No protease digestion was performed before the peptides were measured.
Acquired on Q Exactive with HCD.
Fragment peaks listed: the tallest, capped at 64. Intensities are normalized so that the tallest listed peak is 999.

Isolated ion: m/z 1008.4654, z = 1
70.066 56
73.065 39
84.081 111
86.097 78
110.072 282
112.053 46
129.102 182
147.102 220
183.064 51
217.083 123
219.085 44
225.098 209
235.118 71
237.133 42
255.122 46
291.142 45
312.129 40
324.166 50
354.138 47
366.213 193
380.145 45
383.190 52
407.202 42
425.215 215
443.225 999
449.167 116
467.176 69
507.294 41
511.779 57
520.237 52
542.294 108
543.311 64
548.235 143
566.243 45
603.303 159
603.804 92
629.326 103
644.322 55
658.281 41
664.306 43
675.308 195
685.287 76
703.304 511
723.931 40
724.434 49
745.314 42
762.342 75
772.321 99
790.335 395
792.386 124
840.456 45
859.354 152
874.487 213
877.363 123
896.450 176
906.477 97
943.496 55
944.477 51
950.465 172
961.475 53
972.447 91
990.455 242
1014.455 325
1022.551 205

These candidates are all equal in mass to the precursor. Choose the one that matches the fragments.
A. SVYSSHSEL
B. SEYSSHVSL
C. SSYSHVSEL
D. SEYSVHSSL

D fits best. Number of matched b and y ions: 1 for A, 8 for B, 1 for C and 11 for D.

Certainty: 99%
Peaks accounted for:
86.097  imm. L/I
110.072  imm. H
217.083  b2
225.098  internal-HS
237.133  internal-VH
312.129  internal-HSS
324.166  internal-SVH
380.145  b3
425.215  y4-H2O
443.225  y4
449.167  b4-H2O
467.176  b4
542.294  y5
548.235  b5-H2O
566.243  b5
629.326  y6
675.308  a6
685.287  b6-H2O
703.304  b6
762.342  a7
772.321  b7-H2O
790.335  b7
792.386  y7
859.354  b8-H2O
877.363  b8
990.455  precursor-H2O